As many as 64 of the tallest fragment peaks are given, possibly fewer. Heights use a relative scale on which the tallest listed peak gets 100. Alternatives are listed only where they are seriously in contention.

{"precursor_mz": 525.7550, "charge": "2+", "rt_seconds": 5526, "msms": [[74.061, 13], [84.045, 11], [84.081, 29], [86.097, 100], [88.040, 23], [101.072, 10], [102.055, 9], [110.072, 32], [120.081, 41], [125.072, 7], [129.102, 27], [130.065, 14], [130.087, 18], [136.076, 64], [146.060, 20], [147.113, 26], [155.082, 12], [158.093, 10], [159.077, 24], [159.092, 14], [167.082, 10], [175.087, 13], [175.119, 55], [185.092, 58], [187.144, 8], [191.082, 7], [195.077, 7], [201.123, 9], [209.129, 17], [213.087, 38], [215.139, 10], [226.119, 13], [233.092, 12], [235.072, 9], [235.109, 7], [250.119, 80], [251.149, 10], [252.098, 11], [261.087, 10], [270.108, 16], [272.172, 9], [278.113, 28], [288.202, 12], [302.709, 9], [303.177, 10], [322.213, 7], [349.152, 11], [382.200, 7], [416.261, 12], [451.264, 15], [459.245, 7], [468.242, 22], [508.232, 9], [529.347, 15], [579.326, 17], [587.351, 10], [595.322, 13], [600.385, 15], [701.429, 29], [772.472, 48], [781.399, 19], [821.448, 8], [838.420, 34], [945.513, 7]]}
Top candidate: DPGW(ox)QYLR
Match confidence: 75%
Could also be: none close
Precursor neutral mass: 1049.495 Da
Peaks accounted for: immonium Q-NH3 84.05, immonium L/I 86.10, a1 88.04, immonium Q 101.07, immonium Y 136.08, internal-PG 155.08, y1-NH3 158.09, immonium W 159.09, y1 175.12, a2 185.09, b2-H2O 195.08, b2 213.09, b3-H2O 252.10, b3 270.11, y2 288.20, y3 451.26, y7 2+ 468.24, y4 579.33, y5 781.40, y6 838.42

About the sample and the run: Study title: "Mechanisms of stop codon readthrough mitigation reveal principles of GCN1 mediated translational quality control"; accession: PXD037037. The study's record names Caenorhabditis elegans and Homo sapiens. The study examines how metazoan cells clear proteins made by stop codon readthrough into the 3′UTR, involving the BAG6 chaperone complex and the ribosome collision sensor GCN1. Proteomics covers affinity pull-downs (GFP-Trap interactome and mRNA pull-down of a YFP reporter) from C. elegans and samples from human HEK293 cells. Protease: trypsin. Instrument and fragmentation method: Q Exactive HF, HCD.